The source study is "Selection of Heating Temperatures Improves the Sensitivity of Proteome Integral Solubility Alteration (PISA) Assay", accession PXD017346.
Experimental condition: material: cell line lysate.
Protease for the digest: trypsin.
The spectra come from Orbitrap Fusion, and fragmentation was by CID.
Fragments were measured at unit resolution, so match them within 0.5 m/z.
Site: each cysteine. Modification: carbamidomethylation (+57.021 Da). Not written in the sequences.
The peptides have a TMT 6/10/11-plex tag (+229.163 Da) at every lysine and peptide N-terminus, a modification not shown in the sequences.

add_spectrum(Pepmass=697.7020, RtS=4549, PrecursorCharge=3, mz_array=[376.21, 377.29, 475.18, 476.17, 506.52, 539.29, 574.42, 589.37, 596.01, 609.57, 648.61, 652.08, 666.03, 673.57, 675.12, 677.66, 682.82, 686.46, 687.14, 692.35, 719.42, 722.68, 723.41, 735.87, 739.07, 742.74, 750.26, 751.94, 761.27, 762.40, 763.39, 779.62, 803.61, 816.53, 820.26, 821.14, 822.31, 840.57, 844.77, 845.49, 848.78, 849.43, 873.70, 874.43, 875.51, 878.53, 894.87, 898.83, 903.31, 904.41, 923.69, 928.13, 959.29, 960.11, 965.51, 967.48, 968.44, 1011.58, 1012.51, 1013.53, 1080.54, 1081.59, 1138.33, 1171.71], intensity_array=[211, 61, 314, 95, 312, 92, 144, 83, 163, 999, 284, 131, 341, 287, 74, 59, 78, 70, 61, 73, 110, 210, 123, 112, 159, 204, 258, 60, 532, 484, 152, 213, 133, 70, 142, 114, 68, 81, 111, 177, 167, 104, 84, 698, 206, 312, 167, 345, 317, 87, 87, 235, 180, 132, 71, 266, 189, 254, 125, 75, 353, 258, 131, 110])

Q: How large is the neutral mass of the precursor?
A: 2090.084 Da. Working: subtract the proton mass 1.00728 from the m/z, then multiply by 3.

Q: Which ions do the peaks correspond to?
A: y6 761.27; y8 +HL 1011.58; y8²⁺ 506.52; b5 820.26; b6 +F 967.48; b7 +L 1080.54; b8²⁺ +H 609.57; b9²⁺ +L 666.03; b10²⁺ +I 722.68; b11²⁺ +N 779.62; b13²⁺ +MV 894.87; b14²⁺ +E 959.29; y7 or y14²⁺ 874.43; b6+i 968.44; y8+i 1012.51; b7+i 1081.59

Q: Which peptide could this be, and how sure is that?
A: DAQEFFLHLINMVER
Chance of being right: 99%
Other possibilities: none